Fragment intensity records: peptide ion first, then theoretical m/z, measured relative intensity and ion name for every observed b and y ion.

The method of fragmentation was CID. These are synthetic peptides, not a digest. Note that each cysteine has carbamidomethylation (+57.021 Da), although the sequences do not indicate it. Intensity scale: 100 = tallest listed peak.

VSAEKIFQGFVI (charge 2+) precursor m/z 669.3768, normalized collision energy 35
603.830   100% "b11^2+"
554.295   49% "b10^2+"
1107.583   34% "b10"
903.493   33% "b8"
628.366   21% "b6"
775.435   15% "b7"
231.170   11% "y2"
515.282   9% "b5"
576.327   9% "y10^2+"
563.319   9% "y5"
435.260   8% "y4"
710.387   7% "y6"
387.187   5% "b4"
1080.609   4% "y9"
823.471   4% "y7"
960.515   4% "b9"
619.843   3% "y11^2+"
951.566   3% "y8"
1206.652   3% "b11"
1151.646   1% "y10"
452.250   1% "b8^2+"
378.239   1% "y3"
258.145   1% "b3"
1238.678   1% "y11"
388.221   1% "b7^2+"

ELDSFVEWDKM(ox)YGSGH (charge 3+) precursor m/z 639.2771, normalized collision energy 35
662.785   100% "y11^2+"
613.251   89% "y10^2+"
736.319   50% "y12^2+"
837.349   41% "y14^2+"
548.729   35% "y9^2+"
779.835   28% "y13^2+"
780.340   28% "b12^2+"
520.215   17% "y5"
357.152   15% "y4"
455.690   11% "y8^2+"
667.250   7% "y6"
398.176   5% "y7^2+"
358.161   4% "b3"
625.290   3% "b10^2+"
260.611   2% "y5^2+"
334.129   2% "y6^2+"
893.891   2% "y15^2+"
795.345   2% "y7"
300.130   1% "y3"
213.098   1% "y2"
243.134   1% "b2"
592.261   1% "b5"
852.367   1% "b14^2+"
808.851   1% "b13^2+"
880.877   1% "b15^2+"
820.372   1% "b7"
910.372   1% "y8"
698.808   1% "b11^2+"
1006.452   1% "b8"
445.193   1% "b4"
1096.452   1% "y9"
1121.479   1% "b9"
1249.573   1% "b10"
1225.494   1% "y10"
179.079   1% "y4^2+"

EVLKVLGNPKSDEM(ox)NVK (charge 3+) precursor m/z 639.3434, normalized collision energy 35
723.867   100% "y13^2+"
844.456   52% "y15^2+"
838.361   52% "y7"
787.914   48% "y14^2+"
674.332   41% "y12^2+"
532.258   31% "y9^2+"
835.925   15% "b15^2+"
853.514   11% "b8"
507.260   8% "y4"
751.329   8% "y6"
682.450   7% "b6"
885.459   7% "b16^2+"
569.366   7% "b5"
778.903   6% "b14^2+"
705.385   6% "b13^2+"
229.118   5% "b2"
589.280   5% "y10^2+"
1063.509   4% "y9"
470.297   3% "b4"
966.456   3% "y8"
342.202   3% "b3"
739.471   2% "b7"
583.351   2% "b11^2+"
539.835   2% "b10^2+"
360.224   2% "y3"
483.732   1% "y8^2+"
246.181   1% "y2"
950.567   1% "b9"
419.684   1% "y7^2+"
636.302   1% "y5"
285.186   1% "b5^2+"
1234.573   1% "y11"
427.261   1% "b8^2+"
1078.662   1% "b10"
1347.657   1% "y12"
370.239   1% "b7^2+"
475.787   1% "b9^2+"
1280.721   1% "b12"
1177.552   1% "y10"
254.133   1% "y4^2+"
1409.763   1% "b13"

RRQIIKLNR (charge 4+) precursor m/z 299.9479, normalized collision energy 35
398.269   100% "b6^2+"
289.162   78% "y2"
334.222   56% "b5^2+"
402.246   52% "y3"
277.680   42% "b4^2+"
347.561   35% "y8^3+"
201.627   21% "y3^2+"
175.119   20% "y1"
322.216   14% "y5^2+"
221.138   14% "b3^2+"
157.108   13% "b2^2+"
530.341   8% "y4"
265.674   7% "y4^2+"
378.758   6% "y6^2+"
313.210   6% "b2"
442.787   5% "y7^2+"
295.527   3% "y7^3+"
454.811   3% "b7^2+"
223.150   3% "b5^3+"
215.147   2% "y5^3+"
177.452   1% "y4^3+"
252.841   1% "y6^3+"
303.543   1% "b7^3+"
441.268   1% "b3"
105.075   1% "b2^3+"
554.352   1% "b4"
643.425   1% "y5"
88.063   1% "y1^2+"
667.436   1% "b5"